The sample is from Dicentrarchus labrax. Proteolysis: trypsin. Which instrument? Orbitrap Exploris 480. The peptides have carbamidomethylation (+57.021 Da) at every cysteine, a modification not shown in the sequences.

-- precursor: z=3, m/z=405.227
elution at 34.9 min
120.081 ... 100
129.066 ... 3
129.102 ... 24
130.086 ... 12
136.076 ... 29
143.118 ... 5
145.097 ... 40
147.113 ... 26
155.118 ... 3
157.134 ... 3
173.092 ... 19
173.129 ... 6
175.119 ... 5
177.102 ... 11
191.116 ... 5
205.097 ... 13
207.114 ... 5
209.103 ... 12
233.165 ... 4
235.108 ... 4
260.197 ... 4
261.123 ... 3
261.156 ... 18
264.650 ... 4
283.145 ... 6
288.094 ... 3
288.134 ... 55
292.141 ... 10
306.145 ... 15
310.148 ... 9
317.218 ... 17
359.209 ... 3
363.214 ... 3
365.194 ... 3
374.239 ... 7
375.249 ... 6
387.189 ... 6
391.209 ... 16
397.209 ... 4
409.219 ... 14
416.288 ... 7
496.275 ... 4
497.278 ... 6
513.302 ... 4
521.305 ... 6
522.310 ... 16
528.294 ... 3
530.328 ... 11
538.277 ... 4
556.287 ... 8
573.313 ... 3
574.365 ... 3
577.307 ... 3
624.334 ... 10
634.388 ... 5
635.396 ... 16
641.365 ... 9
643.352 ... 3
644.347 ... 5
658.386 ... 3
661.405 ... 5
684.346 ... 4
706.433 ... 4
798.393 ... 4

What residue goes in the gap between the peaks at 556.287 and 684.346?
Observed 128.059, residue mass 128.059, matched to glutamine (Q).

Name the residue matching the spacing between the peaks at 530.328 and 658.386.
For a gap of 128.058, the match is glutamine (Q), with residue mass 128.059.

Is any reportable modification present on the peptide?
No reportable modification.

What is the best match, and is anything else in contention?
AHTVFQNVGLK (near certain, 99%)

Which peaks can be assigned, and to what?
Imm-F 120.081, y(1) 147.113, y(1)-H2O 129.102, y(3) 317.218, b(4)-H2O 391.209, b(4) 409.219, y(1)-NH3 130.086, b(2) 209.103, y(5) 530.328, b(3)-H2O 292.141, b(3) 310.148, y(6)-NH3 641.365, b(5) 556.287, y(4) 416.288, b(6) 684.346, y(5)-NH3 513.302, y(2) 260.197, b(5)-H2O 538.277, b(7) 798.393, a(5) 528.294, y(6) 658.386

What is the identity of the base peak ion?
m/z 120.081 is labelled Imm-F, which refers to the immonium ion of phenylalanine.

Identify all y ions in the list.
y1, y2, y3, y4, y5 and y6.

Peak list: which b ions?
b2, b3, b4, b5, b6 and b7.

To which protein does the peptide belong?
Alpha-2-macroglobulin (LOC127362163, A0A8P4KEH9), residues 674 to 684; number of other genes with the same peptide: 5.